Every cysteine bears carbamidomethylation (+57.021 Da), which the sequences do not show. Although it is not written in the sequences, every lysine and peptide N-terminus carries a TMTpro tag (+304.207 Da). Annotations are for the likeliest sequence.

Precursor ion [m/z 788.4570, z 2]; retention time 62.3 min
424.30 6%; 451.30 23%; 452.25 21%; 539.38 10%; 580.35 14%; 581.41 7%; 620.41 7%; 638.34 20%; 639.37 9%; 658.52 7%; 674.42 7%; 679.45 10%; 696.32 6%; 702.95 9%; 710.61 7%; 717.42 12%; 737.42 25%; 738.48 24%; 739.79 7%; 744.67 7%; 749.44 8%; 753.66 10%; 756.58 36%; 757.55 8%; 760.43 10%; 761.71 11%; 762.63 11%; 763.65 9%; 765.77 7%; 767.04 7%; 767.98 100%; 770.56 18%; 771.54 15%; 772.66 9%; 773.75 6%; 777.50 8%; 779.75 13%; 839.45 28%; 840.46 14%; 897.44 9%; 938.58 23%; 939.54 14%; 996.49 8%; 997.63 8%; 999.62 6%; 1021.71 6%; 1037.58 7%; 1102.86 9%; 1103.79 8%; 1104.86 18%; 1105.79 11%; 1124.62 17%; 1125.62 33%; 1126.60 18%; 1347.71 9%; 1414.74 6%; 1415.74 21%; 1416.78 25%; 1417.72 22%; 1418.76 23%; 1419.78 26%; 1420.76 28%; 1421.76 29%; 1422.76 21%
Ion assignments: {"1125.62": "b7", "839.45": "y4", "737.42": "b4", "451.30": "y1", "938.58": "y5", "452.25": "b1", "638.34": "b3", "1126.60": "b7 isotope", "1124.62": "y7", "939.54": "y5 isotope", "840.46": "y4 isotope", "580.35": "y2", "539.38": "b2", "679.45": "y3", "897.44": "b5", "639.37": "b3 isotope", "996.49": "b6", "581.41": "y2 isotope", "1037.58": "y6", "620.41": "b3-18", "424.30": "a1"}
Plausible peptides: {"FSVVCVEK": "very high"}
Formula: C59[13C]14H120N12[15N]4O19S
Matched intensity: 33%
Cleavages seen: 7 of 7
Source protein: DNA (cytosine-5)-methyltransferase 3A (DNMT3A, Q9Y6K1)
Species: Homo sapiens
Measured neutral mass: 1574.899 Da
Stretches of unproven order: none

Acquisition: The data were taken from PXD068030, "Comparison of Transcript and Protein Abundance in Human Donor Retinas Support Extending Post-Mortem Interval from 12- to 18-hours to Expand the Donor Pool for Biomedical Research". Organism: Homo sapiens. Protease: trypsin. Instrument = Orbitrap Eclipse; fragmentation = CID. MS2 resolution: low (0.5 m/z tolerance).